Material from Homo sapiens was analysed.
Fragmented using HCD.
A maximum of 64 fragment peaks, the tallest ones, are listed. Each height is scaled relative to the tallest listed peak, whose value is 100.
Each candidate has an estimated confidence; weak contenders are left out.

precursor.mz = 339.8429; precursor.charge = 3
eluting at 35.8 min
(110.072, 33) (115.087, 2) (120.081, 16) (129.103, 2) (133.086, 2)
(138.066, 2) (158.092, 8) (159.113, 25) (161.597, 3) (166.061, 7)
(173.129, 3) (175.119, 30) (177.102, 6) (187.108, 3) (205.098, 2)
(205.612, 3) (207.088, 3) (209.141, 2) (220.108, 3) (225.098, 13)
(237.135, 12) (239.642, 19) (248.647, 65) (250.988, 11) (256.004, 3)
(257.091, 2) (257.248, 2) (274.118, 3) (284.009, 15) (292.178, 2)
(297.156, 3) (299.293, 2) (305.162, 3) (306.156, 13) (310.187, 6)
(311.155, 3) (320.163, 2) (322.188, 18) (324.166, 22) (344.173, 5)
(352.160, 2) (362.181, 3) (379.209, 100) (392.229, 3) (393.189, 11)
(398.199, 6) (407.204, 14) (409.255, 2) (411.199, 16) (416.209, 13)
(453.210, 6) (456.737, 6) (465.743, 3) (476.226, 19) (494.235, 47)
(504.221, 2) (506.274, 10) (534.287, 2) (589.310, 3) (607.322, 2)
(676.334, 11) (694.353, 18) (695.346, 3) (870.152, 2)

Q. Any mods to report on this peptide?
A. No modifications to list.

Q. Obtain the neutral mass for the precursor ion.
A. Subtract 1.00728 from the m/z and multiply the result by 3: 1016.507 Da.

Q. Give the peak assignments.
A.
m/z 175.12: y1
m/z 322.19: y2
m/z 161.60: y2++
m/z 379.21: y3
m/z 494.24: y4
m/z 607.32: y5
m/z 694.35: y6
m/z 416.21: y7++
m/z 465.74: y8++
m/z 187.11: b2
m/z 324.17: b3
m/z 411.20: b4
m/z 158.09: y1-NH3
m/z 305.16: y2-NH3
m/z 362.18: y3-NH3
m/z 476.23: y4-H2O
m/z 589.31: y5-H2O
m/z 407.20: y7-H2O++
m/z 456.74: y8-H2O++
m/z 306.16: b3-H2O
m/z 393.19: b4-H2O
m/z 506.27: b5-H2O
m/z 311.16: b6-H2O++
m/z 159.11: a2
m/z 177.10: GF-CO internal
m/z 205.10: GF internal
m/z 207.09: HS-H2O internal
m/z 209.14: VH-CO internal
m/z 225.10: HS internal
m/z 237.14: VH internal
m/z 453.21: HSLD internal
m/z 110.07: immonium H
m/z 120.08: immonium F

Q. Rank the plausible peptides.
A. SVHSLDGFR, almost certain, 99%

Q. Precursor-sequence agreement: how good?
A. Compared with the calculated m/z (339.8419), the error amounts to +2.9 ppm.

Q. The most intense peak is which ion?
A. m/z 379.209 is y3: the last 3 residues (GFR), charge 1+.

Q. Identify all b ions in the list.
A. b2, b3 and b4.

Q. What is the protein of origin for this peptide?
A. Acidic fibroblast growth factor intracellular-binding protein (FIBP, O43427), residues 334 to 342.